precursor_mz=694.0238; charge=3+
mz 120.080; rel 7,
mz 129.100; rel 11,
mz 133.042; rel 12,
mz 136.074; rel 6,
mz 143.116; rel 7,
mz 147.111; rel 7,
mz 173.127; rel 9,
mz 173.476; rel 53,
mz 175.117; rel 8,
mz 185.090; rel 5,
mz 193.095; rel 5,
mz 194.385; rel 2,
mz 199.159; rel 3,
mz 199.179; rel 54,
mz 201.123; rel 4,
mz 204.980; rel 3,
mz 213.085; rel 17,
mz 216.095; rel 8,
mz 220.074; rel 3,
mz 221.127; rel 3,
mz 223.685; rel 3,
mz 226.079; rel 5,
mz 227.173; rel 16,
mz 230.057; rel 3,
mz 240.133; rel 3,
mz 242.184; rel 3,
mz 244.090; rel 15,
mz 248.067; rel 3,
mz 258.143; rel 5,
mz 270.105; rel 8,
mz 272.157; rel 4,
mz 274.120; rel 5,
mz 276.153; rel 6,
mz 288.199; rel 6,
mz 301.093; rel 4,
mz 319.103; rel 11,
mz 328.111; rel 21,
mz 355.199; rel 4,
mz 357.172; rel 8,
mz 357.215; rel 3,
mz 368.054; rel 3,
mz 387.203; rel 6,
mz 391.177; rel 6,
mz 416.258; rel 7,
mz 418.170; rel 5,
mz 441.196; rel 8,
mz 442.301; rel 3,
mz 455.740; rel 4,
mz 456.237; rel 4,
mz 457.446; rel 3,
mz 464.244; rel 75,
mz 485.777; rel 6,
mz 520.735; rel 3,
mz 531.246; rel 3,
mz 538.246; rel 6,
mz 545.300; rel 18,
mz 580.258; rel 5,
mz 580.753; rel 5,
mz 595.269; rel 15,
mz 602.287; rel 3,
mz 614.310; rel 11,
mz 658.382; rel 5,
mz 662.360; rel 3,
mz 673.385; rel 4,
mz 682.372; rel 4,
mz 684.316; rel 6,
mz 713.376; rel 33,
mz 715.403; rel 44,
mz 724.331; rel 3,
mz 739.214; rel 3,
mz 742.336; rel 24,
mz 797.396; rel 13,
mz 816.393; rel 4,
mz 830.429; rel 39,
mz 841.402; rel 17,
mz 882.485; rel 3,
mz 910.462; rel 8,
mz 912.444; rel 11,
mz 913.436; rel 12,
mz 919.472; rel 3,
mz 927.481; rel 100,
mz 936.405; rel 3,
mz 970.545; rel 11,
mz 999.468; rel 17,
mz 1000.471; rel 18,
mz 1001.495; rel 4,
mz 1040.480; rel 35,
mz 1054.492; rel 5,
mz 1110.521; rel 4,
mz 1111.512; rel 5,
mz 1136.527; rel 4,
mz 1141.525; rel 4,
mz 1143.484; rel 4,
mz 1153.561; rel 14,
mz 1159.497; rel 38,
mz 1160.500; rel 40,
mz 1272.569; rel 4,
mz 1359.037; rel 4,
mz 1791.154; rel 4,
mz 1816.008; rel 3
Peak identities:
m/z 175.117: y1 +R
m/z 288.199: y2 +L
m/z 416.258: y3 +Q
m/z 545.300: y4 +E
m/z 658.382: y5 +L
m/z 715.403: y6 +G
m/z 830.429: y7 +D
m/z 927.481: y8 +P
m/z 464.244: y8++
m/z 244.090: b2 +NE
m/z 357.172: b3 +L
m/z 614.310: b5 +KE
m/z 713.376: b6 +V
m/z 1040.480: b9 +PDD
m/z 1153.561: b10 +L
m/z 910.462: y8-NH3
m/z 226.079: b2-H2O
m/z 1136.527: b10-NH3
m/z 216.095: a2
m/z 270.105: internal PDG
m/z 328.111: internal PDD
m/z 441.196: internal EVPD
m/z 538.246: internal PDDLP
Peptide: NELKEVPDDLPDGLEQLR (99%)
Modified residues: none | Chemical formula: C89H146N24O33 | Precursor error: +0.6 ppm | Observed mass: 2079.050 Da | Residues whose order the peaks leave open: N1-E2, K4-E5, P7-D9

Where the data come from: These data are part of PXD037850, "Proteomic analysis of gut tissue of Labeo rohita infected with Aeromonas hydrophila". The sample analysed here came from Labeo rohita. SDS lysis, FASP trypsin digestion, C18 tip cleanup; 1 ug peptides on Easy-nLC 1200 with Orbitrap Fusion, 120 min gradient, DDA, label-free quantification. Sample conditions: material: intestine tissue; treatment: vehicle (PBS injection); time: 48 hours post infection. The peptides result from digestion with trypsin. Run on Orbitrap Fusion, fragmented with HCD.